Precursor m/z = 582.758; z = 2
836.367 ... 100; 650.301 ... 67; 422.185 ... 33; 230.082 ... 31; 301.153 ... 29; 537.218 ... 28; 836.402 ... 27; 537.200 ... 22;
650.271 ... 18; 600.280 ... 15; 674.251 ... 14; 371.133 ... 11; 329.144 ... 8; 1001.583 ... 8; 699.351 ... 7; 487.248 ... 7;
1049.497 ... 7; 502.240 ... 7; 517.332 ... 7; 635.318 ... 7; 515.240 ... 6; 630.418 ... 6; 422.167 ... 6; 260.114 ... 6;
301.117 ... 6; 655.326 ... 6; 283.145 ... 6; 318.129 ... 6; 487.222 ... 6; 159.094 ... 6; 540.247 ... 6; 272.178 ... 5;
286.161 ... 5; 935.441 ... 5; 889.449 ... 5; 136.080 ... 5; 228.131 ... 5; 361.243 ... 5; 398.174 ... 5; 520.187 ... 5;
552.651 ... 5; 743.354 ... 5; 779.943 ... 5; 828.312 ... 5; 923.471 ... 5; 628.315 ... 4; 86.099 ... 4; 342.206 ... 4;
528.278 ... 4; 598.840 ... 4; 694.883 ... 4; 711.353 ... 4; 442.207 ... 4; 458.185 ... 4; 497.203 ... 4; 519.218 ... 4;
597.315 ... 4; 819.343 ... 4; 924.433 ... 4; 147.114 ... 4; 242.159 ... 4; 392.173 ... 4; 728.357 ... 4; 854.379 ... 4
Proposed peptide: GGDVWLDSC[+57.0215]R
Confidence: confident, 99%
Runners-up: n/a
Modifications: carbamidomethylation on C9; Formula: C48H73N15O17S; Monoisotopic mass: 1163.5030 Da; Bonds covered: 5 of 9; Taxon: Homo sapiens; Residues the ladder does not order: G1-D3, S8-R10
Labelled peaks: 422.185 y3; 537.200 y4; 650.301 y5; 836.367 y6; 935.441 y7; 329.144 b4; 628.315 b6; 318.129 y2-NH3; 520.187 y4-NH3; 819.343 y6-NH3; 301.153 a4; 86.099 immonium L/I; 159.094 immonium W

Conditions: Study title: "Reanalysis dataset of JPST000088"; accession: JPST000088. Organism(s): Homo sapiens. Proteins were cut into peptides with trypsin. Spectrometer: TripleTOF 5600.